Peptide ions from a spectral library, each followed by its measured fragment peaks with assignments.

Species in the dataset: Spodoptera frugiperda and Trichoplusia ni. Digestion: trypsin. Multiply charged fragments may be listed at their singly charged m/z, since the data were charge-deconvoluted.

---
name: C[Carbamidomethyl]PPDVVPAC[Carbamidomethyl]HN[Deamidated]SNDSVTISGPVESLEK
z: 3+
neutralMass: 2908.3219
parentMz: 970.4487
mz: [945.4884, 2242.0325, 1159.6215, 133.0431, 230.0959, 312.1552, 858.4578, 139.0867, 167.0816, 476.2718, 213.0873, 1058.5739, 508.2771, 801.4364, 213.0689, 2652.2625, 453.1449, 897.3120, 409.2079, 258.0909, 569.2414, 668.3118, 1166.4552, 605.3169, 1345.7260, 110.0717, 1673.7283, 241.0635, 2224.0168, 147.1128, 1404.5834, 411.2234, 1083.4147, 552.2128, 1065.3978, 355.1438, 310.1412, 2341.0967, 470.1702, 129.1025, 258.1450, 276.1559, 1258.6898, 984.3430, 383.2302, 169.1336, 966.3274, 326.1708, 389.2408, 1776.8495, 524.2202, 1491.6179, 329.1265, 240.0800, 187.1439, 581.2127, 1815.7405, 197.1283, 1184.4679, 1279.5464, 1661.8274, 284.1601, 201.1241, 175.1192]
intensity: [1000, 708, 649, 629, 617, 582, 531, 494, 463, 380, 338, 301, 275, 260, 257, 246, 245, 242, 241, 240, 229, 228, 222, 218, 211, 199, 196, 186, 179, 170, 164, 162, 159, 156, 153, 151, 146, 145, 144, 141, 128, 128, 128, 125, 124, 112, 104, 101, 101, 99, 96, 93, 92, 88, 88, 87, 87, 86, 85, 82, 80, 79, 78, 76]
label: ["y9", "y21", "y11", "a1", "a2", "internal PDV", "y8", null, null, "y4", "internal PD", "y10", "internal PPDVV", "y7", null, "y25", null, null, "internal PPDV", "b2", "b5", "b6", null, "y5", "y13", "Imm-H", null, null, "y21-H2O", "y1", null, "internal PDVV", null, null, null, "b3", "internal PPD", "y22", "b4", "y1-H2O", "y2-H2O", "y2", "y12", null, null, "internal VP-CO", null, "internal PVE", "y3", "y17", null, null, "internal PAC[Carbamidomethyl]", "b2-H2O", null, "internal PAC[Carbamidomethyl]HN[Deamidated]", null, "internal VP", null, null, "y16", null, "internal VT", null]
Estimated confidence: 0.85
Alternative assignments: C[Carbamidomethyl]PPDVVPAC[Carbamidomethyl]HNSN[Deamidated]DSVTISGPVESLEK - 0.10

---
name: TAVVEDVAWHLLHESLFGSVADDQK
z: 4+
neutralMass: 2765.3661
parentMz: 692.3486
mz: [145.0973, 173.0924, 120.0811, 171.1494, 576.2636, 819.3859, 344.1457, 272.1601, 966.4543, 258.1448, 110.0717, 201.1236, 129.1025, 275.1718, 147.1130, 199.1440, 390.1988, 136.0758, 257.1609, 229.1184, 505.2266, 130.0866, 1416.6906, 175.1192, 227.1400, 171.1128, 1398.6825, 1711.8273, 207.1128, 143.1182, 762.3646, 1432.6709, 159.0919, 650.3213, 1317.6152, 1166.5664, 187.1078, 1516.7480, 260.1974, 245.0770, 758.3883, 514.2446, 443.2119, 240.1341, 1198.5834, 650.8108, 244.0928, 898.4511, 1497.7395, 261.1600, 1028.0055, 1981.9703, 1188.5792, 169.0973, 350.1366, 159.1127, 197.1284, 183.1493, 141.1026, 851.3991, 235.1076, 844.4238, 226.1182, 233.1657]
intensity: [1000, 854, 614, 344, 323, 278, 229, 213, 206, 203, 201, 187, 174, 173, 170, 147, 144, 120, 117, 117, 106, 102, 97, 95, 93, 90, 88, 86, 82, 81, 81, 80, 78, 77, 68, 65, 64, 58, 58, 54, 50, 48, 48, 45, 45, 43, 42, 40, 40, 39, 38, 37, 29, 26, 26, 25, 25, 25, 24, 24, 23, 23, 23, 23]
label: ["a2", "b2", "Imm-F", "internal VV-CO", "y5", "y8", "internal VED", "b3", "y9", "y2-NH3", "Imm-H", "internal SL", "y1-H2O", "y2", "y1", "internal VV", "y3", null, "y2-H2O", "internal VE", "y4", "y1-NH3", null, null, null, "internal AV", null, null, null, "internal AV-CO", "y7", "y13", "Imm-W", null, null, "y11", "internal SV", null, null, "internal ED", null, null, "internal VVED", null, "y21²⁺", null, "internal DQ", "y16²⁺", null, "internal LF", null, "y17", null, "internal SV-H2O", null, "internal SV-CO", null, null, null, null, null, "b15²⁺", null, "internal LF-CO"]
Estimated confidence: 0.99

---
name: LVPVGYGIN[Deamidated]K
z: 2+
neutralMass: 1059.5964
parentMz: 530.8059
mz: [185.1649, 169.1336, 652.3316, 262.1397, 243.1338, 215.1390, 129.1024, 816.5007, 604.3411, 147.1128, 136.0757, 848.4523, 120.0810, 187.1441, 175.1190, 110.0716, 703.4101, 213.1598, 130.0864, 197.1285, 251.1506, 199.1805, 751.3995, 945.5384, 303.1771, 363.2005, 356.2171, 474.2334, 432.2457, 491.2582, 254.1487, 244.1324, 278.1132, 244.1656, 559.3245, 414.2136, 168.0768, 389.2156, 846.4344, 499.2400, 157.1335, 618.3178, 587.3191, 201.1233, 143.1179, 217.0815, 288.2026, 446.2450, 166.0615, 156.0766, 226.1190, 158.0923, 416.2621, 173.1285, 229.1303, 315.1444, 733.3539, 239.1144, 146.0599, 240.1353, 183.0555, 155.0815, 595.3056, 246.1812]
intensity: [1000, 896, 846, 657, 648, 619, 574, 561, 525, 511, 491, 456, 436, 424, 414, 392, 351, 313, 309, 307, 263, 257, 248, 207, 207, 187, 170, 166, 165, 164, 151, 149, 147, 146, 142, 135, 133, 131, 130, 129, 117, 117, 113, 109, 106, 103, 101, 100, 94, 91, 91, 86, 82, 82, 81, 79, 77, 76, 75, 75, 74, 73, 73, 71]
label: ["a2", null, "y6", "y2", null, null, "y1-H2O", null, null, "y1", "Imm-Y", "y8", null, null, null, null, null, "b2", "y1-NH3", null, null, null, "y7", null, null, null, null, "internal PVGYG", "y4", null, "internal PVG", null, "internal GYG", null, null, null, null, null, null, null, null, null, "internal PVGYGI", null, null, null, null, null, null, null, null, null, null, null, null, null, null, null, null, null, null, null, "y5", null]
Estimated confidence: 0.99

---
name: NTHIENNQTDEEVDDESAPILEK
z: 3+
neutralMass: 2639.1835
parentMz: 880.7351
mz: [599.3766, 1116.5428, 951.4286, 532.1504, 389.2402, 869.4539, 757.4452, 147.1129, 823.3686, 245.0769, 353.1573, 645.2341, 550.1599, 1001.5186, 1215.6168, 670.4138, 218.1500, 217.0822, 466.2409, 276.1552, 129.1025, 595.2846, 453.2716, 211.1443, 110.0717, 709.3254, 862.3753, 324.2281, 183.1494, 449.1133, 258.1454, 259.0927, 806.3417, 374.1197, 1167.5012, 886.4904, 130.0866, 331.2335, 1034.4597, 575.2558, 1425.5911, 346.1248, 1052.4738, 477.2097, 1261.5039, 136.0759, 241.0822, 1278.5319, 201.1235, 1296.5391, 514.1382, 309.1325, 1133.4418, 291.1218, 120.0811, 360.0618, 840.3965, 231.0612, 147.0767, 300.1905, 175.1190, 917.3671, 934.4059, 251.1506]
intensity: [1000, 685, 436, 430, 424, 371, 346, 340, 323, 309, 298, 277, 257, 252, 239, 238, 230, 230, 226, 216, 210, 208, 202, 202, 188, 187, 180, 177, 175, 175, 174, 172, 163, 159, 149, 146, 144, 136, 135, 120, 118, 115, 114, 110, 103, 101, 101, 99, 98, 98, 83, 82, 80, 79, 79, 77, 77, 76, 74, 72, 72, 70, 69, 66]
label: ["y5", "y10", "b8", null, "y3", "y8-NH3", "y7", "y1", "b7", "internal DE", "b3", null, null, "y9", "y11", "y6", null, "internal TD", "b4", "y2", "y1-H2O", "b5", "internal PILE", "internal PI", "Imm-H", "b6", null, "internal PIL", "internal PI-CO", null, "y2-H2O", "internal EE", "b7-NH3", "internal DEE", "b10", "y8", "y1-NH3", null, "b9-H2O", "b10-H2O²⁺", "b12", "internal TDE", "b9", null, null, null, "internal EE-H2O", "b11-H2O", null, "b11", null, null, null, null, null, null, null, "internal DD", null, "y5²⁺", null, null, "b8-NH3", "internal HI"]
Estimated confidence: 0.99